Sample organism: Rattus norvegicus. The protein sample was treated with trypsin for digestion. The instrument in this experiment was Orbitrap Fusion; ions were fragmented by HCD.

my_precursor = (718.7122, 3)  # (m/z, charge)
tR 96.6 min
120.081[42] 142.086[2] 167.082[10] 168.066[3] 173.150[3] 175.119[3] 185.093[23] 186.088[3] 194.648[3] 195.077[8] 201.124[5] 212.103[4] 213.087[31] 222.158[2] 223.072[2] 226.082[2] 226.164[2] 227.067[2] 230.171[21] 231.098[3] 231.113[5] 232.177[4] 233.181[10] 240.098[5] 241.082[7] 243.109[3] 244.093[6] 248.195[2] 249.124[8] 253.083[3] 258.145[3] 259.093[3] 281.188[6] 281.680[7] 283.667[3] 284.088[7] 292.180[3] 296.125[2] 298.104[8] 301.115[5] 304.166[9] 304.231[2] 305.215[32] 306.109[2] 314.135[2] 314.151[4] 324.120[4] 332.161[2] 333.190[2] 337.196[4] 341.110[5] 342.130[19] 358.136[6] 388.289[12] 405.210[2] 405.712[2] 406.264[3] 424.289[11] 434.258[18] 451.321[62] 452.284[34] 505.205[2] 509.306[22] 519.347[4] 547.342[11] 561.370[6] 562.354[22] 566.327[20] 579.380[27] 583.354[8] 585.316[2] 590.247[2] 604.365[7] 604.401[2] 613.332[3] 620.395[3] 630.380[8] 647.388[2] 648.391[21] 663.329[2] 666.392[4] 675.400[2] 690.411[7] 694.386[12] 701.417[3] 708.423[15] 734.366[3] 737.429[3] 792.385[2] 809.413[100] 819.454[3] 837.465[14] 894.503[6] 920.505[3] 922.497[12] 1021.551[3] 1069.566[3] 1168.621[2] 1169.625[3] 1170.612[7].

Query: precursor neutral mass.
It comes to 2153.115 Da, via (m/z − 1.00728) × 3.

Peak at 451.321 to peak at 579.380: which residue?
Observed difference: 128.059. Matching residue: glutamine (Q). Residue mass: 128.059.

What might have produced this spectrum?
{"(+304.21)-FGGQDIFM(+15.99)TEEQK(+304.21)": "fairly high"}

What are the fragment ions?
y1 +K(+304.21) = 451.321 | y1^2 = 226.164 | y2 +Q = 579.380 | y3 +E = 708.423 | y4 +E = 837.465 | b1 +(+304.21)-F = 452.284 | b2 +G = 509.306 | b3 +G = 566.327 | b4 +Q = 694.386 | b5 +D = 809.413 | b6 +I = 922.497 | b7 +F = 1069.566 | y2-H2O = 561.370 | y2-NH3 = 562.354 | y2-NH3^2 = 281.680 | y3-H2O = 690.411 | y4-H2O = 819.454 | y5-H2O = 920.505 | y6-CH4SO = 1021.551 | y7-CH4SO = 1168.621 | b5-NH3 = 792.385 | a1 = 424.289 | a4 = 666.392 | a6 = 894.503 | GQ internal = 186.088 | TE-H2O internal = 213.087 | TE internal = 231.098 | EE-H2O internal = 241.082 | GGQ internal = 243.109 | QD internal = 244.093 | EE internal = 259.093 | GQD internal = 301.115 | GGQD internal = 358.136 | immonium F = 120.081 | intact tag = 305.215 | y7-CH4SO M+1 = 1169.625

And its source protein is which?
Sodium channel protein type 3 subunit alpha (Scn3a, P08104), residues 1429 to 1441; it is shared, with other genes numbering 4.

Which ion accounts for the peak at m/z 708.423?
Peak at m/z 708.423, assigned y3: the last 3 residues (EQK), charge 1+.

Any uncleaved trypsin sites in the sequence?
No missed cleavages.